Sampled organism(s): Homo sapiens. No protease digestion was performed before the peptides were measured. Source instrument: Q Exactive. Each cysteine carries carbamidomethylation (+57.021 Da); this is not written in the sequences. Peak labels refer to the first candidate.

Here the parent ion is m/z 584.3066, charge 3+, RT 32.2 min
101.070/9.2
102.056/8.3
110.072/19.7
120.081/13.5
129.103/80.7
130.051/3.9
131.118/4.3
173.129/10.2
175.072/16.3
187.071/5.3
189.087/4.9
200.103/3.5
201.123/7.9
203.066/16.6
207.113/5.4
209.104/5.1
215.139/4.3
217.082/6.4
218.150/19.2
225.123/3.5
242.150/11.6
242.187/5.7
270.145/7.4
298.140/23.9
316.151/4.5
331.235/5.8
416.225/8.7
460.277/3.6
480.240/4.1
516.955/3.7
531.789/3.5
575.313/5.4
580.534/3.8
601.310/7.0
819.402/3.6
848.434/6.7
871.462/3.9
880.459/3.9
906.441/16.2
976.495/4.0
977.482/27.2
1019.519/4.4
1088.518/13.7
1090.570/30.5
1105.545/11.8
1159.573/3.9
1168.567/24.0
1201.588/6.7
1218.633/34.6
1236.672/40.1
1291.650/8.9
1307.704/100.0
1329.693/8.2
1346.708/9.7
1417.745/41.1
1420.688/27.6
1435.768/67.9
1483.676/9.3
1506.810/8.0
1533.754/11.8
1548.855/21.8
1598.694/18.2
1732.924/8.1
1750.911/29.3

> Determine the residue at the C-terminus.
Alanine (A)

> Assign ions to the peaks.
y2 = 218.15 | y3 = 331.24 | y4 = 460.28 | y8 = 880.46 | y11 = 1236.67 | y12 = 1307.70 | y13 = 1435.77 | y14 = 1548.86 | y14^3 = 516.96 | b2 = 203.07 | b3 = 316.15 | b8 = 871.46 | b12 = 1291.65 | b13 = 1420.69 | b14 = 1533.75 | y2-17 = 201.12 | y9-17 = 1019.52 | y13-18 = 1417.75 | b3-18 = 298.14 | a2 = 175.07 | parent = 1750.91 | internal AD = 187.07 | internal QA = 200.10 | internal HA = 209.10 | internal LQ = 242.15 | internal LK = 242.19 | imm(Q) = 101.07 | imm(E) = 102.06 | imm(H) = 110.07

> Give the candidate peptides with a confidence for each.
DSLQASLRPHADELKA (prob. 99%)